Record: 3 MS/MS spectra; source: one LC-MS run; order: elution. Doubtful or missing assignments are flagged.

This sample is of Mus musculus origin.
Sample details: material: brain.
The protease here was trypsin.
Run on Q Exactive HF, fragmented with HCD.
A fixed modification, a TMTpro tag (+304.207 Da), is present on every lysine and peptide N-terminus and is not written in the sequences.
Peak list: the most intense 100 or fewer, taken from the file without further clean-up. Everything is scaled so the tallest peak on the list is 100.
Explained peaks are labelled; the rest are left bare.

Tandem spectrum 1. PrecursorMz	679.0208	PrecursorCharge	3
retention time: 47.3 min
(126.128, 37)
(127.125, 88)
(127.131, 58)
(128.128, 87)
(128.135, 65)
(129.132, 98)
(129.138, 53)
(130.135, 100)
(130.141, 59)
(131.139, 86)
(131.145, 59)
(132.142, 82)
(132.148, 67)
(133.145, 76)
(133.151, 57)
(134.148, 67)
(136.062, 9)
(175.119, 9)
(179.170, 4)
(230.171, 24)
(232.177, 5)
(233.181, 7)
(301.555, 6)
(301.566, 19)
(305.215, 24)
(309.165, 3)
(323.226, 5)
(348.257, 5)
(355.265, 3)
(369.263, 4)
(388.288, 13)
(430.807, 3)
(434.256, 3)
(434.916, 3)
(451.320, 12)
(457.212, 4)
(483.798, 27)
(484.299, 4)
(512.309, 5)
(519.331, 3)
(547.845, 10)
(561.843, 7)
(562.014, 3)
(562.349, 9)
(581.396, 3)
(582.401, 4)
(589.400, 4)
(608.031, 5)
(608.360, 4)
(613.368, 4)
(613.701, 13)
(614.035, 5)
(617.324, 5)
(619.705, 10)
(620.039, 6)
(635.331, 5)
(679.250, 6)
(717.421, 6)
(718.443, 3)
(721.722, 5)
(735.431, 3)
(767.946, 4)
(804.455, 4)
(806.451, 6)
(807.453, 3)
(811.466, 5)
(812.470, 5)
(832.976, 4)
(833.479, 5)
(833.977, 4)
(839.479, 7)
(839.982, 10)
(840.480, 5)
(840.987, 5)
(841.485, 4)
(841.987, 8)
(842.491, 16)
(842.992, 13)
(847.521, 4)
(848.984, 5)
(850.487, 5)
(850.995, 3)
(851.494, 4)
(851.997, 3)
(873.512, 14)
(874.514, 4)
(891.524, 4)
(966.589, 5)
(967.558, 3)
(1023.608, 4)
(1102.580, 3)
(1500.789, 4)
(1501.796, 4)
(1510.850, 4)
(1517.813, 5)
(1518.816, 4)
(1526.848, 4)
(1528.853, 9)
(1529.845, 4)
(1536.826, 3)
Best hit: unassigned

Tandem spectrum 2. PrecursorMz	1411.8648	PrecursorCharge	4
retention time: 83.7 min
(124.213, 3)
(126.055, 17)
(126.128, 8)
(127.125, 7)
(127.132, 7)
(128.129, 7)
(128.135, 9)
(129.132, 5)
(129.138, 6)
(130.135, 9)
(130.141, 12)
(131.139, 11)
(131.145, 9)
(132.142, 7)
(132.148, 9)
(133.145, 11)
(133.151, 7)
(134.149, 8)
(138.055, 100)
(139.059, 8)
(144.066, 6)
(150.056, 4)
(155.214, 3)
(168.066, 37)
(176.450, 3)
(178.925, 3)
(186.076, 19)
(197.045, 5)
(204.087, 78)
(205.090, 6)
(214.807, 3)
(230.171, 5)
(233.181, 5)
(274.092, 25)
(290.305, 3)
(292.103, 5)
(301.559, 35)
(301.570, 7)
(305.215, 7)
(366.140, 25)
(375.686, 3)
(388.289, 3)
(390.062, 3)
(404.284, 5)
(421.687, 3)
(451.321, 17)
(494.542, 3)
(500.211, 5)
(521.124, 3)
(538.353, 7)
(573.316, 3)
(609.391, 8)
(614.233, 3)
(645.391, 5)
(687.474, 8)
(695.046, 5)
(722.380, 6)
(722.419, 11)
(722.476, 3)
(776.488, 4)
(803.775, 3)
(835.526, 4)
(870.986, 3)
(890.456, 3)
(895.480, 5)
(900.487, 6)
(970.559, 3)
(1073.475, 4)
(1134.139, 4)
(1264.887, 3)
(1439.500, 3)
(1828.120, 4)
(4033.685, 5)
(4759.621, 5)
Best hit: no confident match

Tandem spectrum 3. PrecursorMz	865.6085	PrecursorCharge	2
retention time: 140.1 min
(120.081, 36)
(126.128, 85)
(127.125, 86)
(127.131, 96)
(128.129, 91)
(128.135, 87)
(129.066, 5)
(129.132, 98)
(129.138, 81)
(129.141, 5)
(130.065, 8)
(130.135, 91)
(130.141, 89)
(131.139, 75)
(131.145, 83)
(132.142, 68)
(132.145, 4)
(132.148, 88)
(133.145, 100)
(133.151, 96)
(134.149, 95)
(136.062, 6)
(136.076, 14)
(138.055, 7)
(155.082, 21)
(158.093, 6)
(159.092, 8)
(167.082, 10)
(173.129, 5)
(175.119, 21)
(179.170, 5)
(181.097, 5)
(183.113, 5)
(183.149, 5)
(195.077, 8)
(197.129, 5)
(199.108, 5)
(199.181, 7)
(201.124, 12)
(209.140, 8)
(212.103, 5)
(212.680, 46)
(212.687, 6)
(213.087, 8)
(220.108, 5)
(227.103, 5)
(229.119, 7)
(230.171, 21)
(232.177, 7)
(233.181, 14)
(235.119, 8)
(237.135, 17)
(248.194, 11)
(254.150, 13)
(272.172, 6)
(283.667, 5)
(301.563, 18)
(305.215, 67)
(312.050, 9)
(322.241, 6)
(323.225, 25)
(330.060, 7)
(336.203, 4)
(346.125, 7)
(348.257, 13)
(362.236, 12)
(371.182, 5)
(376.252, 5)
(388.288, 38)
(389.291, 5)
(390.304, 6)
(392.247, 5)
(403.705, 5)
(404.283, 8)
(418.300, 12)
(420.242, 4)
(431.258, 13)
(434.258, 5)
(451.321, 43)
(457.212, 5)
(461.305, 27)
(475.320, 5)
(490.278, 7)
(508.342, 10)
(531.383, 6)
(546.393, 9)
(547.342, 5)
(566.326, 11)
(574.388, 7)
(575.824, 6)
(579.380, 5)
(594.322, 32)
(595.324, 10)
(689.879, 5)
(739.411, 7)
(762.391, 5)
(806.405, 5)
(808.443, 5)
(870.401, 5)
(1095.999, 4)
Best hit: no reliable match